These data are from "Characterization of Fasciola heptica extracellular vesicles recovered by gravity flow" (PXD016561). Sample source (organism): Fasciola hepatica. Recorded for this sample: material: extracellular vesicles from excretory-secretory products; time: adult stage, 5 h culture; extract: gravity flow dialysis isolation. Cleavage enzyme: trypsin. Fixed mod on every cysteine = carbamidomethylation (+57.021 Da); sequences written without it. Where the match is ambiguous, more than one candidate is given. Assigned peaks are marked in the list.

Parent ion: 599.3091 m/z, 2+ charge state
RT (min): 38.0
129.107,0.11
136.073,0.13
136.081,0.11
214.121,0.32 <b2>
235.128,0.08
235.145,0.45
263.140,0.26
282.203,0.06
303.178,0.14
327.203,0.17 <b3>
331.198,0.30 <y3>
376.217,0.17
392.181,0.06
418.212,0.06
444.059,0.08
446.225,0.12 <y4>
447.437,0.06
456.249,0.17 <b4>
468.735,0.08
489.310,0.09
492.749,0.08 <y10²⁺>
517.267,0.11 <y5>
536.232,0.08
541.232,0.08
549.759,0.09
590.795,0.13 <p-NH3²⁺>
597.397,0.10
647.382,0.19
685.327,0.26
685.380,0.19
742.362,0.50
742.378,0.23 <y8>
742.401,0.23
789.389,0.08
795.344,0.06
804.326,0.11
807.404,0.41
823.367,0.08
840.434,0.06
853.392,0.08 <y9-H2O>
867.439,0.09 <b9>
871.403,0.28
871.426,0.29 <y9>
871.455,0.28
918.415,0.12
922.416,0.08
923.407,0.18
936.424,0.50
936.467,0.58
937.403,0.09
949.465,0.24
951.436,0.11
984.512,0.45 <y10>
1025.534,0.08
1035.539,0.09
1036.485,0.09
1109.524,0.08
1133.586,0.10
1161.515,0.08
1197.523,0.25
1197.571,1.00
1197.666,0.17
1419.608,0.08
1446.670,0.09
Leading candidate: VNIEGPAADPSK 0.99
PTMs: none
Calculated mass: 1196.6037 Da
Intensity explained: 22%
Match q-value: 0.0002
Protein: Filamin-A (D915_003281, A0A4E0RHS8)
Observed mass: 1196.604 Da
Residues whose order the peaks leave open: V1-N2, G5-A7, P10-K12